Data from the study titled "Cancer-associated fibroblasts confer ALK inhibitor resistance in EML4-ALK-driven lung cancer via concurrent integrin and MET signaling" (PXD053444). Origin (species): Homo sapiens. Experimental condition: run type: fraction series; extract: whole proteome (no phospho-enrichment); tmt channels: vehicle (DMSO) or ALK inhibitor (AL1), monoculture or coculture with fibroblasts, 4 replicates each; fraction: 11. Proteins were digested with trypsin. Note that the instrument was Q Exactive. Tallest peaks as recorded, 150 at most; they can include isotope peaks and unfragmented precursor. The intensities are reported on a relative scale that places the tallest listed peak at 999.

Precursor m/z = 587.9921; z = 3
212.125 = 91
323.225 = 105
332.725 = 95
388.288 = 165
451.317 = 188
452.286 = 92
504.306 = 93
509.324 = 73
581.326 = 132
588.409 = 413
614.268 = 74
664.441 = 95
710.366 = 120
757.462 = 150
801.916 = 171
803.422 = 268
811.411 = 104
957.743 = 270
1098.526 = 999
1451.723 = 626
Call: [TMTpro]-FEETTADGRK[TMTpro] [0.99]
PTMs: a TMTpro tag on the N-terminus and a TMTpro tag on K10
Precursor mass error: -0.5 ppm
Backbone bonds with an ion: 6 of 9
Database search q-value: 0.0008
Order not shown by the fragments: T5-D7, G8-R9
Identified fragments:
mz,ion
332.725,y3(2+)
451.317,y1
452.286,b1
581.326,b2
664.441,y3
710.366,b3
811.411,b4
1098.526,b7